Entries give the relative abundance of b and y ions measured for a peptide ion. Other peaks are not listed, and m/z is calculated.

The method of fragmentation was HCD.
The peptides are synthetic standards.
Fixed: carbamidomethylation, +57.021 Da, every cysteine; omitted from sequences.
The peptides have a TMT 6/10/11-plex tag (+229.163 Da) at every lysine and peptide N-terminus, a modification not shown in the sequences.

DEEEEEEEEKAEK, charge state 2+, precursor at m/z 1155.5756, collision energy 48
345.197	100	b1
376.276	48	y1
474.240	57	b2
505.318	16	y2
576.355	18	y3
603.282	49	b3
732.325	35	b4
861.368	26	b5
933.613	3	y4
990.410	18	b6
1119.453	9	b7
1248.495	7	b8

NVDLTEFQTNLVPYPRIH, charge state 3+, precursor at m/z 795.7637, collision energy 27
156.077	2	y1
391.719	10	y6 2+
441.253	3	y7 2+
522.315	10	y4
558.308	3	b3
671.393	6	b4
685.378	2	y5
772.440	8	b5
782.431	100	y6
881.499	16	y7
901.483	25	b6
994.583	4	y8
1048.551	10	b7
1108.626	4	y9
1115.607	2	b17 2+
1176.610	6	b8
1209.674	4	y10
1277.657	2	b9
1391.700	2	b10

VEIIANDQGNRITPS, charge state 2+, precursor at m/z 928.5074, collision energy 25
203.103	11	y2
304.150	8	y3
329.239	25	b1
458.281	21	b2
571.365	21	b3
684.449	26	b4
720.394	15	b11 2+
744.400	5	y7
755.486	12	b5
776.936	21	b12 2+
827.460	100	b13 2+
869.529	5	b6
872.458	64	y8
875.986	4	b14 2+
984.556	57	b7
1101.528	9	y10
1112.615	3	b8
1172.565	13	y11
1285.650	7	y12
1398.734	3	y13
1527.776	4	y14

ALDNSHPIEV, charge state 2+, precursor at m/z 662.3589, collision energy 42
118.086	2	y1
247.129	6	y2
301.207	27	b1
360.213	3	y3
414.291	19	b2
434.230	29	b6 2+
457.266	9	y4
482.756	4	b7 2+
529.318	68	b3
539.298	2	b8 2+
643.361	63	b4
730.393	100	b5
867.452	16	b6

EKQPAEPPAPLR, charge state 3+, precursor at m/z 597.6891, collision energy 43
175.119	100	y1
277.176	2	y5 2+
288.203	2	y2
358.739	17	b2 2+
359.213	28	b1
385.256	21	y3
422.768	50	b3 2+
456.293	11	y4
471.295	9	b4 2+
506.813	17	b5 2+
553.346	24	y5
571.335	24	b6 2+
619.861	6	b7 2+
650.398	64	y6
716.471	8	b2
844.529	11	b3
850.478	4	y8
947.531	7	y9

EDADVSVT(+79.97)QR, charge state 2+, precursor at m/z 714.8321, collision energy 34
175.119	36	y1
303.178	51	y2
359.213	16	b1
474.240	41	b2
545.277	6	b3
660.304	100	b4
759.372	21	b5
769.360	3	y6
846.404	19	b6
945.473	6	b7